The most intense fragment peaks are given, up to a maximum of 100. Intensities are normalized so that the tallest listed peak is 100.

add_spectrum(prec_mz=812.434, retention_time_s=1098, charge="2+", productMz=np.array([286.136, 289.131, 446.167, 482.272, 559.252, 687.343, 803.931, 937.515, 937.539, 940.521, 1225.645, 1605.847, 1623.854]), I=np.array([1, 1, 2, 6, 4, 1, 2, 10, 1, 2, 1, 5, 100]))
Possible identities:
1. GQ(+0.98)VLC(+57.02)KPGSITPHTK	85%
2. other	15%
Mods: deamidation on Q2 and carbamidomethylation on C5
Calculated mass: 1622.8450 Da
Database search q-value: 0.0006
Precursor neutral mass: 1622.853 Da
Order not fixed by the main ion series: G1-V3, P7-T11, P12-K15
Annotated peaks:
1623.854: parent
937.515: y9
482.272: y4
559.252: b5
803.931: parent-17(2+)
687.343: b6
1225.645: y11
286.136: b3

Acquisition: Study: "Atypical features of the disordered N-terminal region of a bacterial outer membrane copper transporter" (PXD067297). In terms of species, the sample is from Caulobacter vibrioides NA1000. Recorded for this sample: strain: NA1000; medium: PYE. Proteolytic enzyme: trypsin. Instrument = timsTOF Pro.